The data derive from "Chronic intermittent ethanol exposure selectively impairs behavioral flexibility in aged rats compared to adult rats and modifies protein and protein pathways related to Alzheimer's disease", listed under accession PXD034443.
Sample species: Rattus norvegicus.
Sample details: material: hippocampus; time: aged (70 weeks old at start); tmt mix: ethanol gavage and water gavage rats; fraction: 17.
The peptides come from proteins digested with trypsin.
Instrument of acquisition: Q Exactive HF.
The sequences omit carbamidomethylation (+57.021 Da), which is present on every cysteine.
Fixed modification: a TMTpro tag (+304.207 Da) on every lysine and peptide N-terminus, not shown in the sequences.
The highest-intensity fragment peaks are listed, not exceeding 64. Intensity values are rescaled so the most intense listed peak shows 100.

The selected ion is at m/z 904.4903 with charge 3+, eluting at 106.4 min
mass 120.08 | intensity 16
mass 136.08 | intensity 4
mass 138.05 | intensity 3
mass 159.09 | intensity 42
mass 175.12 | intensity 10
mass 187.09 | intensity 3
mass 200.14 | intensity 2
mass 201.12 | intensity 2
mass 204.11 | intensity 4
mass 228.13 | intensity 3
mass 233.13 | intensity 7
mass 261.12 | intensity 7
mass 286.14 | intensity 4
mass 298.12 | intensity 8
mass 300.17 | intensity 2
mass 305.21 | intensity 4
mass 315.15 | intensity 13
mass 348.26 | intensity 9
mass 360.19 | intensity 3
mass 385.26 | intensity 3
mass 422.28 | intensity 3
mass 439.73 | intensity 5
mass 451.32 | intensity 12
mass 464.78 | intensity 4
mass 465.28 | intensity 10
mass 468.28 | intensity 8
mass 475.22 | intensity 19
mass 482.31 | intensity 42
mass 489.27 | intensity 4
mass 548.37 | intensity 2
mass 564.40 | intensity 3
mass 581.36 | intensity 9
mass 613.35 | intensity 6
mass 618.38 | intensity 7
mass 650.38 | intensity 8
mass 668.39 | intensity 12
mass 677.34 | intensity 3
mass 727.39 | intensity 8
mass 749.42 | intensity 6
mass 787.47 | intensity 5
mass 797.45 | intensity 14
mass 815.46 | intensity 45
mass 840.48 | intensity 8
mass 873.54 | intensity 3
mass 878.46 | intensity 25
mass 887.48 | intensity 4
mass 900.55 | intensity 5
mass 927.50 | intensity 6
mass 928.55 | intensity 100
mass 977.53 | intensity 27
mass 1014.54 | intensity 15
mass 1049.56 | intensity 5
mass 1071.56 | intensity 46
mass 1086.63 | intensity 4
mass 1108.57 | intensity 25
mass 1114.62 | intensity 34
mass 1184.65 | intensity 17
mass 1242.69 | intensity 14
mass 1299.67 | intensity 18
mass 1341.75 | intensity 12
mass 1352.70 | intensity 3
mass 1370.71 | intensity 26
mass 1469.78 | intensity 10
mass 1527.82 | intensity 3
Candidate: YISFLWQVADLGSSLNMPPLR, firm
Modified residues: only the fixed ones; Chemical formula: C120[13C]7H196N28[15N]2O33S; Calculated monoisotopic mass: 2710.4477 Da; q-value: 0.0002; Protein's organism: Rattus norvegicus; Neutral mass: 2710.449 Da; Order not fixed by the main ion series: P19-L20
Assigned peaks:
mass 120.08 | intensity 16 | label immonium F
mass 136.08 | intensity 4 | label immonium Y
mass 138.05 | intensity 3 | label ?
mass 159.09 | intensity 42 | label immonium W
mass 175.12 | intensity 10 | label y1
mass 187.09 | intensity 3 | label ?
mass 200.14 | intensity 2 | label internal-QV-CO
mass 201.12 | intensity 2 | label internal-IS
mass 204.11 | intensity 4 | label ?
mass 228.13 | intensity 3 | label internal-QV
mass 233.13 | intensity 7 | label ?
mass 261.12 | intensity 7 | label ?
mass 286.14 | intensity 4 | label internal-VAD
mass 298.12 | intensity 8 | label ?
mass 300.17 | intensity 2 | label internal-LW
mass 305.21 | intensity 4 | label intact tag
mass 315.15 | intensity 13 | label internal-WQ
mass 348.26 | intensity 9 | label ?
mass 360.19 | intensity 3 | label ?
mass 385.26 | intensity 3 | label y3
mass 422.28 | intensity 3 | label ?
mass 439.73 | intensity 5 | label ?
mass 451.32 | intensity 12 | label ?
mass 464.78 | intensity 4 | label ?
mass 465.28 | intensity 10 | label y4-NH3
mass 468.28 | intensity 8 | label b1
mass 475.22 | intensity 19 | label ?
mass 482.31 | intensity 42 | label y4
mass 489.27 | intensity 4 | label ?
mass 548.37 | intensity 2 | label ?
mass 564.40 | intensity 3 | label ?
mass 581.36 | intensity 9 | label b2
mass 613.35 | intensity 6 | label y5
mass 618.38 | intensity 7 | label ?
mass 650.38 | intensity 8 | label b3-H2O
mass 668.39 | intensity 12 | label b3
mass 677.34 | intensity 3 | label y13-NH3^2
mass 727.39 | intensity 8 | label y6
mass 749.42 | intensity 6 | label ?
mass 787.47 | intensity 5 | label a4
mass 797.45 | intensity 14 | label b4-H2O
mass 815.46 | intensity 45 | label b4
mass 840.48 | intensity 8 | label y7
mass 873.54 | intensity 3 | label ?
mass 878.46 | intensity 25 | label ?
mass 887.48 | intensity 4 | label ?
mass 900.55 | intensity 5 | label a5
mass 927.50 | intensity 6 | label y8
mass 928.55 | intensity 100 | label b5
mass 977.53 | intensity 27 | label ?
mass 1014.54 | intensity 15 | label y9
mass 1049.56 | intensity 5 | label ?
mass 1071.56 | intensity 46 | label y10
mass 1086.63 | intensity 4 | label a6
mass 1108.57 | intensity 25 | label ?
mass 1114.62 | intensity 34 | label b6
mass 1184.65 | intensity 17 | label y11
mass 1242.69 | intensity 14 | label b7
mass 1299.67 | intensity 18 | label y12
mass 1341.75 | intensity 12 | label b8
mass 1352.70 | intensity 3 | label y13-H2O
mass 1370.71 | intensity 26 | label y13
mass 1469.78 | intensity 10 | label y14
mass 1527.82 | intensity 3 | label b10